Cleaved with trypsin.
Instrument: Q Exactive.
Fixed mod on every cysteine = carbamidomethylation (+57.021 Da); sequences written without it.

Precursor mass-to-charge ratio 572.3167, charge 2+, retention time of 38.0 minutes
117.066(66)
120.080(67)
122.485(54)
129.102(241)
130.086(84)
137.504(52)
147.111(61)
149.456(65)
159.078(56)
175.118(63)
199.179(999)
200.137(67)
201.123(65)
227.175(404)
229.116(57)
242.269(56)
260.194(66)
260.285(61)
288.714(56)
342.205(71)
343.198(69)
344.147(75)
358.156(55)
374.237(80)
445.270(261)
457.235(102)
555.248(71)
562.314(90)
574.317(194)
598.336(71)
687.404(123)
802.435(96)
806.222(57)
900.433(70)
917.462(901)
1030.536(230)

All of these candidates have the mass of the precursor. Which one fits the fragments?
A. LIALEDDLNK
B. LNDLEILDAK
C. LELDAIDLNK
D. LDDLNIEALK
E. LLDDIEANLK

It's E: LLDDIEANLK.

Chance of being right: 0.99
Identified fragments: 199.179 [a2]; 917.462 [y8]; 227.175 [b2]; 445.270 [y4]; 129.102 [y1-H2O]; 1030.536 [y9]; 574.317 [y5]; 687.404 [y6]; 457.235 [b4]; 802.435 [y7]; 130.086 [y1-NH3]; 374.237 [y3]; 344.147 [int. LDD]; 342.205 [b3]; 900.433 [y8-NH3]; 260.194 [y2]; 201.123 [int. LD-CO]; 147.111 [y1]; 229.116 [int. LD]